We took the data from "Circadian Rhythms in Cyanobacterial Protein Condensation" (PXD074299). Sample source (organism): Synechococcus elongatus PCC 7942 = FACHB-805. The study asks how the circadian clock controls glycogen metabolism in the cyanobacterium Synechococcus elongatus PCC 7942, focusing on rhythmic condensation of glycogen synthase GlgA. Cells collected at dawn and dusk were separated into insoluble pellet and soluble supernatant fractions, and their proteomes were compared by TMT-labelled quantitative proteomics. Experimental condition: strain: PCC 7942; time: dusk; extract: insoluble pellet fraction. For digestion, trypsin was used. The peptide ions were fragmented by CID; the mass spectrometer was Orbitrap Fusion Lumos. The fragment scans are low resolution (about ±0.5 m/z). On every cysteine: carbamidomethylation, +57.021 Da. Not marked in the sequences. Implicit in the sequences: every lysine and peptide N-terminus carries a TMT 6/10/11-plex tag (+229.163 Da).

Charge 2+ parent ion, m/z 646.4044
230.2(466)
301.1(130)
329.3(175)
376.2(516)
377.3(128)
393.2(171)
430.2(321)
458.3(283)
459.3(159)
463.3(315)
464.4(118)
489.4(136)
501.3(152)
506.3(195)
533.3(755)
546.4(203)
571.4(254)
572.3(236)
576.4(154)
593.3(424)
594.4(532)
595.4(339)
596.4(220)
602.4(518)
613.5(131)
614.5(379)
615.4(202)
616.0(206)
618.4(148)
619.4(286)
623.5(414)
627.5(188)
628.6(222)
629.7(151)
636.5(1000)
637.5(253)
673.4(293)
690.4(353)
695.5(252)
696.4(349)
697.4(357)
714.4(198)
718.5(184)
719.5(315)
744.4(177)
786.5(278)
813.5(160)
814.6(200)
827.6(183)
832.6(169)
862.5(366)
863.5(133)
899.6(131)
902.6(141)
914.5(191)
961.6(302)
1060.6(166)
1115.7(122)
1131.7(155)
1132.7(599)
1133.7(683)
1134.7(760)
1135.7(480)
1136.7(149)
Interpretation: YILAPEK
Estimated confidence: very likely
PTMs: only the fixed ones
Molecular formula: C56[13C]8H104N10[15N]2O15
Monoisotopic mass: 1290.7953 Da
Cleavages seen: 5 of 6
Source protein: Signal recognition particle receptor FtsY (ftsY, Q31KB7)
Neutral mass: 1290.794 Da
Explained peaks: 376.2 [y1], 377.3 [y1 isotope], 393.2 [b1], 506.3 [b2], 602.4 [y3], 619.4 [b3], 673.4 [y4], 690.4 [b4], 786.5 [y5], 899.6 [y6]